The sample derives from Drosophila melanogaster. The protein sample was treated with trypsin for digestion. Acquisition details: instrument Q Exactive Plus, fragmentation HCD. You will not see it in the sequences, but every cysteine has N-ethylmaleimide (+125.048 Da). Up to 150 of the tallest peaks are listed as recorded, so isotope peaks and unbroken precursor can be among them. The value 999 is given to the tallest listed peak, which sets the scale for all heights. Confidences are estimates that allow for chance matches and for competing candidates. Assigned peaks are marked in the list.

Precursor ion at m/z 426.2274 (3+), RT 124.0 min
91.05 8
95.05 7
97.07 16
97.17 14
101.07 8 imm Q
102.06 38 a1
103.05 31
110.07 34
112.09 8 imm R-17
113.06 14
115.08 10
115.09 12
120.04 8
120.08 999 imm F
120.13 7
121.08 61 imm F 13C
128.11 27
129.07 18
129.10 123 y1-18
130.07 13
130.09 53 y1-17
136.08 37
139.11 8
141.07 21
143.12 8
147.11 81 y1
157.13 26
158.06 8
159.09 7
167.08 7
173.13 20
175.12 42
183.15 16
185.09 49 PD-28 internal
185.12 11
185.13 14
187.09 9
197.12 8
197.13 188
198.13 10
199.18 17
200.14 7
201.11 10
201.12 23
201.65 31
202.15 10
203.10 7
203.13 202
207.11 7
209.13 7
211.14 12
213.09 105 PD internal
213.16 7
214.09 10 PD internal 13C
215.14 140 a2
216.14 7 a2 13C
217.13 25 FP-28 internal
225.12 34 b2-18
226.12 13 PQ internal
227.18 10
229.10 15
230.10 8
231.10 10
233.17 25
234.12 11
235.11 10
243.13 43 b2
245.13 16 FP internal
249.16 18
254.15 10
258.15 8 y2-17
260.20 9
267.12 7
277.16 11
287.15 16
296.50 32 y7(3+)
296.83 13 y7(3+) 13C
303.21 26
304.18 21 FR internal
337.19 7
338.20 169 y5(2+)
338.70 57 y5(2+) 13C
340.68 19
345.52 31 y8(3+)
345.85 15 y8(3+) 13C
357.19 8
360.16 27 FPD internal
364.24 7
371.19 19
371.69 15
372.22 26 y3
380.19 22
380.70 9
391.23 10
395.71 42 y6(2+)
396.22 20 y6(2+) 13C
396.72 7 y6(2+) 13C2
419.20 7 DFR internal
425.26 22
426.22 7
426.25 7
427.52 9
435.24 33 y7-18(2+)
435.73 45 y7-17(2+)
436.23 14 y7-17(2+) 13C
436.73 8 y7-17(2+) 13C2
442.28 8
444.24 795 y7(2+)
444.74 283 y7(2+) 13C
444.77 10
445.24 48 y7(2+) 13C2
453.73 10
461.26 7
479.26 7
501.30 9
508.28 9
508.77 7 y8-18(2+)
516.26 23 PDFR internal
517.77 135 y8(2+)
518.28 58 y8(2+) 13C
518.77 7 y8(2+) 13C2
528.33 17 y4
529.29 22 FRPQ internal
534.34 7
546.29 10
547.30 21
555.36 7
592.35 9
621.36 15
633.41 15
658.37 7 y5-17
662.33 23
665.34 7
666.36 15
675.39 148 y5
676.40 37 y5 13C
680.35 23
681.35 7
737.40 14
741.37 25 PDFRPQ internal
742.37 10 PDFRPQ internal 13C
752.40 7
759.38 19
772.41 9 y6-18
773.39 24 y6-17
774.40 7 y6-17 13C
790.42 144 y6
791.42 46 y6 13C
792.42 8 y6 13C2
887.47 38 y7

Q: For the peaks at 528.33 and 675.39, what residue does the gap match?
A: The gap equals 147.06 and corresponds to phenylalanine (F), which has a residue mass of 147.07.

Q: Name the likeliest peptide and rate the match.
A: ELFPDFRPQK
Assignment confidence: 0.99
Runners-up: none found